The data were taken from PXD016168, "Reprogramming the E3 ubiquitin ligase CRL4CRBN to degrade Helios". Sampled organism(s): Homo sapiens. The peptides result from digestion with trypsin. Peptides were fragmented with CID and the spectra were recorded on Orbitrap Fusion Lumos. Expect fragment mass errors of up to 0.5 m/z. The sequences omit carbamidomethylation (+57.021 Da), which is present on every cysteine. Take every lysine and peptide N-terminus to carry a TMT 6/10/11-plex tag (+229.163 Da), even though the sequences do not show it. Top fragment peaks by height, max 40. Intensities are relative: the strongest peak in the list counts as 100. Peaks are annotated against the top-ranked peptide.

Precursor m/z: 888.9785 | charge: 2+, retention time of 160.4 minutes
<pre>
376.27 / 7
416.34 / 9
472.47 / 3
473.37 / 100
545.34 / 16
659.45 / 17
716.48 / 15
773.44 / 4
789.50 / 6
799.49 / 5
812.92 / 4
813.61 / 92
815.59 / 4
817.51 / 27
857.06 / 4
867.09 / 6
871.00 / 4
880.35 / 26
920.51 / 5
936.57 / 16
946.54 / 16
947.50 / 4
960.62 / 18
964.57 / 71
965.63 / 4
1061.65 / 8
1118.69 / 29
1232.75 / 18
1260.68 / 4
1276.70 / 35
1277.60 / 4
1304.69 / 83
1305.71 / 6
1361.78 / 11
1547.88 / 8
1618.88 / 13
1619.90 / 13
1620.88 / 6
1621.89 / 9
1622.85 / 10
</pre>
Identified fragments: 376.27 is y1 +K | 473.37 is y2 +P | 813.61 is y5 +PGW | 960.62 is y6 +F | 1118.69 is y8 +GT | 1232.75 is y9 +N | 1361.78 is y10 +E | 416.34 is b1 +W | 545.34 is b2 +E | 817.51 is b5 +NGT | 964.57 is b6 +F | 1304.69 is b9 +PGW | 799.49 is b5-H2O | 946.54 is b6-H2O | 789.50 is a5 | 936.57 is a6 | 1276.70 is a9 | 659.45 is b3 or y3 | 716.48 is y4 or b4 | 1061.65 is y7 or b7 | 880.35 is parent-H2O^2 | 965.63 is b6 13C | 1305.71 is b9 13C
Sequences that fit:
#1 WENGTFPGWPK (99%)
Modified residues: only the fixed ones; Formula: C80[13C]8H123N17[15N]2O20; Error: +1.3 ppm; Share of listed intensity explained: 86%; Source protein: Splicing factor 3A subunit 3 (SF3A3, Q12874); Protein positions: 221-231; Taxon: Homo sapiens; Neutral mass: 1775.942 Da